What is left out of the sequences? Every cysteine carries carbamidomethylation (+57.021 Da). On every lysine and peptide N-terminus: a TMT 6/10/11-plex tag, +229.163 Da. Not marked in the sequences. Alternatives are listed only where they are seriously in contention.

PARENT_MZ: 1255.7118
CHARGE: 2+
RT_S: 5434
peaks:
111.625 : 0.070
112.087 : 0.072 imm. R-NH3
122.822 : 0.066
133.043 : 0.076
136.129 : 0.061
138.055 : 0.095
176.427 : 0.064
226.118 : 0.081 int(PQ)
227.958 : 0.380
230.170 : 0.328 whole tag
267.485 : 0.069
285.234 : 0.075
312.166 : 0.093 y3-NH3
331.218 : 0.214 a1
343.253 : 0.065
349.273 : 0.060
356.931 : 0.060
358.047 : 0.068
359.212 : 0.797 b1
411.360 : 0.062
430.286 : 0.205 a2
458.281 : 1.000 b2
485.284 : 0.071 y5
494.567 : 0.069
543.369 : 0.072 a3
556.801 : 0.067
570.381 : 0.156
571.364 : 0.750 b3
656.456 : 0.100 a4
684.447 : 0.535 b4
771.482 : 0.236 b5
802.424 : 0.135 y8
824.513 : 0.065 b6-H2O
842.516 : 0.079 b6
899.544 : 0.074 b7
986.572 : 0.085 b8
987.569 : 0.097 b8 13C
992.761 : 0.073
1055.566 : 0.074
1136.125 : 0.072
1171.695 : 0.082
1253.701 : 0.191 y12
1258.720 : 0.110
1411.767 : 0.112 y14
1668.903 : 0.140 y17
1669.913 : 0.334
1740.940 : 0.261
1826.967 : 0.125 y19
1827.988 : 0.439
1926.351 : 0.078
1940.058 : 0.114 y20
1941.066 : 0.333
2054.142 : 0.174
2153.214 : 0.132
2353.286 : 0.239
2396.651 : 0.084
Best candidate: EVILSAGSLASPQLLMVSGVGPR (99%)
PTMs: only the fixed ones
Elemental formula: C108[13C]4H193N28[15N]O33S
Theoretical neutral mass: 2509.4141 Da
Precursor error: -2.0 ppm
Intensity explained: 59%
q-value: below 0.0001
Order not fixed by the main ion series: A10-S11, P12-L15, M16-S18, G19-R23

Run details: This one is from Drosophila melanogaster. Experimental condition: material: embryos; time: 18-24 h after egg laying; extract: anti-HA immunoprecipitation; mixed conditions: BRWD3-HA IP and Oregon-R control IP, 3 replicates each. The protease here was trypsin. MS/MS on Orbitrap Fusion, fragmentation by HCD.